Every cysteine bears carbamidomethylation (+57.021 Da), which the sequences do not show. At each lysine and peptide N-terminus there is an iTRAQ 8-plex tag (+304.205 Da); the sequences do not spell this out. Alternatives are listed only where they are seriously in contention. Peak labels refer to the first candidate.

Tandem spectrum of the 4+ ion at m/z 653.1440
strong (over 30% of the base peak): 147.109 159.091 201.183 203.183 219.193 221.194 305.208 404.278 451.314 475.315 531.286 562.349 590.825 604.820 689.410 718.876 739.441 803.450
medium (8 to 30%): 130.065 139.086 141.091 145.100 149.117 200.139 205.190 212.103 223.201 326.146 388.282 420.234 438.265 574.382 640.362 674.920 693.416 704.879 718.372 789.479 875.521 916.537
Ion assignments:
451.31 → y(1)+
693.42 → y(3)+
404.28 → b(1)+
475.32 → b(2)+
574.38 → b(3)+
689.41 → b(4)+
803.45 → b(5)+
916.54 → b(6)+
674.92 → b(7)++
739.44 → b(8)++
562.35 → y(2)-NH3+
789.48 → y(4)-NH3+
305.21 → tag ion
Possible peptides:
* VAVDNIKEVLNINQK	99%
PTMs: only the fixed ones | Cleavages seen: 10 of 14 | Residues the ladder does not order: V9-I12, N13-Q14

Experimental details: Source species: Capra hircus. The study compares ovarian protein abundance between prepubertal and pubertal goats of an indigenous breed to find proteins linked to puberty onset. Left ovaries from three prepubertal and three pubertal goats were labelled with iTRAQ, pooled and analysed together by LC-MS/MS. Protein digestion was performed with trypsin. Mass spectrometer used: Q Exactive HF.